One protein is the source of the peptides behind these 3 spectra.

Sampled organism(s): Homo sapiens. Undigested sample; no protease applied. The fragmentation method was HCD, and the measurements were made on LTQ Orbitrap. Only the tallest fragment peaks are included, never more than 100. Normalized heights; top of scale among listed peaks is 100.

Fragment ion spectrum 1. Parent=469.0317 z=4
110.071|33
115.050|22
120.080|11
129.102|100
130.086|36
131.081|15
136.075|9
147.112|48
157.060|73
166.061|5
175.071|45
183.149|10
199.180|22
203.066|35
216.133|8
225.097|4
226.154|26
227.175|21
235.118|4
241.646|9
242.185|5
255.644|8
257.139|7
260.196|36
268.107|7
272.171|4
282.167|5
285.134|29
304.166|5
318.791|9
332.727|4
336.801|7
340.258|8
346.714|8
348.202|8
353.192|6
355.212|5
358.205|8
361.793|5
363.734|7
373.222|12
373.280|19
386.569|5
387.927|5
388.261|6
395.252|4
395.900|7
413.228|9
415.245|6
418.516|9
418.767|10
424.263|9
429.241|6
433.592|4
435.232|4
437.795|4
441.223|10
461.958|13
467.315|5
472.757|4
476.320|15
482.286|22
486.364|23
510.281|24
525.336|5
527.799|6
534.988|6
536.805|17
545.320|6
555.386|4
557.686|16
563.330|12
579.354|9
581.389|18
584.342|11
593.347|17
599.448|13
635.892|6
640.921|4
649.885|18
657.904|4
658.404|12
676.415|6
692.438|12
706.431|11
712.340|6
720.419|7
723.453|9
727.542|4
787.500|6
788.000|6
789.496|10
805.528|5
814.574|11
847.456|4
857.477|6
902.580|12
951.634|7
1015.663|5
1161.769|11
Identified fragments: 147.112 y1, 260.196 y2, 373.280 y3, 486.364 y4, 599.448 y5, 727.542 y6, 814.574 y7, 951.634 y8, 476.320 y8 2+, 1161.769 y10, 581.389 y10 2+, 387.927 y10 3+, 723.453 y12 2+, 787.500 y13 2+, 525.336 y13 3+, 557.686 y14 3+, 418.516 y14 4+, 203.066 b2, 712.340 b6, 129.102 y1-H2O, 130.086 y1-NH3, 242.185 y2-H2O, 467.315 y8-H2O 2+, 175.071 a2, 340.258 internal III, 348.202 internal HPL, 353.192 internal HSK, 373.222 internal PKF, 413.228 internal KFH, 435.232 internal PLHS, 510.281 internal PKFH, 563.330 internal PLHSK, 676.415 internal PLHSKI, 720.419 internal PKFHPL, 110.071 immonium H, 120.080 immonium F, 388.261 y10 3+ iso1, 418.767 y14 4+ iso1, 788.000 y13 2+ iso1
Top hit: SDPKFHPLHSKIIIIK, 0.99

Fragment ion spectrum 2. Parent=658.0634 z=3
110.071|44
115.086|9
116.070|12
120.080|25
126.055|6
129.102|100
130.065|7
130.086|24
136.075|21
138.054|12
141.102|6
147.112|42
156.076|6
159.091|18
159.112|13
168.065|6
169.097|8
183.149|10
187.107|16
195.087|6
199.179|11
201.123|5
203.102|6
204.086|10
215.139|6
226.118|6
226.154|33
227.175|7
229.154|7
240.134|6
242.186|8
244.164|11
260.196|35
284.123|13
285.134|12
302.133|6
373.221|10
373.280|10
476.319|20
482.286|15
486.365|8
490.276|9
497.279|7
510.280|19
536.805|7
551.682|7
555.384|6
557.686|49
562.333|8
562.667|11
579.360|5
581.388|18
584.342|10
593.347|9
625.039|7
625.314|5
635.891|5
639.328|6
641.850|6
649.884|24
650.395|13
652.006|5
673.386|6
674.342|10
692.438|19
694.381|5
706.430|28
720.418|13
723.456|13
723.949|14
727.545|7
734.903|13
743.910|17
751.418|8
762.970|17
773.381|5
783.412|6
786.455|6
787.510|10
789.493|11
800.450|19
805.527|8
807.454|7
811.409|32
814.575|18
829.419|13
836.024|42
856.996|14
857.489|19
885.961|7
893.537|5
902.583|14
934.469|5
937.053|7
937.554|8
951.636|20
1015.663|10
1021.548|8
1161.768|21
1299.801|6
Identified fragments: 147.112 y1, 260.196 y2, 373.280 y3, 486.365 y4, 727.545 y6, 814.575 y7, 951.636 y8, 476.319 y8 2+, 1161.768 y10, 581.388 y10 2+, 723.456 y12 2+, 836.024 y14 2+, 557.686 y14 3+, 893.537 y15 2+, 937.053 y16 2+, 625.039 y16 3+, 187.107 b2, 302.133 b3, 674.342 b6, 811.409 b7, 1021.548 b9, 743.910 b13 2+, 800.450 b14 2+, 856.996 b15 2+, 129.102 y1-H2O, 130.086 y1-NH3, 242.186 y2-H2O, 169.097 b2-H2O, 284.123 b3-H2O, 734.903 b13-H2O 2+, 159.112 a2, 783.412 a7, 373.221 internal PKF, 510.280 internal PKFH, 720.418 internal PKFHPL, 110.071 immonium H, 120.080 immonium F, 937.554 y16 2+ iso1
Top hit: VSDPKFHPLHSKIIIIK, 0.99

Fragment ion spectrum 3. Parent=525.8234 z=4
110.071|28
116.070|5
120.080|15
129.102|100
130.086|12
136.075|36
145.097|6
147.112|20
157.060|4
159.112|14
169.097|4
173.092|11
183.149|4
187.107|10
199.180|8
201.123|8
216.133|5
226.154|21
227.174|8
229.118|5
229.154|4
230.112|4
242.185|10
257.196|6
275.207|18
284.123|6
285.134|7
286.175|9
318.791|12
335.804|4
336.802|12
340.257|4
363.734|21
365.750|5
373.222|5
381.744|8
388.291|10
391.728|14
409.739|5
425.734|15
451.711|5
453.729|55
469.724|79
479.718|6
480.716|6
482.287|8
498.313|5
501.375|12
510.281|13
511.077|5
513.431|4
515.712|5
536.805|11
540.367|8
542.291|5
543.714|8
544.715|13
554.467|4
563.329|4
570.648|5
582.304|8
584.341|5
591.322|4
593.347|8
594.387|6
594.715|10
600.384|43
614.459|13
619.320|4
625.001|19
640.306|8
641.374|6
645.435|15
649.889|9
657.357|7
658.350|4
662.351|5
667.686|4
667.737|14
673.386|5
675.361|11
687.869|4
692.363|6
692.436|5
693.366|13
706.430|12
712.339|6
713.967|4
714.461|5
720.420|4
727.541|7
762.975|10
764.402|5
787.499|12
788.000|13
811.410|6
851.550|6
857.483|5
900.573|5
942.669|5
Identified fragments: 147.112 y1, 275.207 y2, 388.291 y3, 501.375 y4, 614.459 y5, 727.541 y6, 942.669 y8, 540.367 y9 2+, 645.435 y11 2+, 713.967 y12 2+, 787.499 y13 2+, 851.550 y14 2+, 600.384 y15 3+, 667.737 y17 3+, 187.107 b2, 811.410 b7, 129.102 y1-H2O, 130.086 y1-NH3, 257.196 y2-H2O, 169.097 b2-H2O, 284.123 b3-H2O, 159.112 a2, 340.257 internal III, 373.222 internal PKF, 510.281 internal PKFH, 563.329 internal PLHSK, 720.420 internal PKFHPL, 110.071 immonium H, 120.080 immonium F, 788.000 y13 2+ iso1
Top hit: VSDPKFHPLHSKIIIIKK, 0.99

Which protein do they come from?
Insulin-like growth factor-binding protein 3 (IGFBP3, P17936).

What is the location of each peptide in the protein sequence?
VSDPKFHPLHSKIIIIK (160-176), VSDPKFHPLHSKIIIIKK (160-177), SDPKFHPLHSKIIIIK (161-176).

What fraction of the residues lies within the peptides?
That is 18 of 291 residues, so 6%.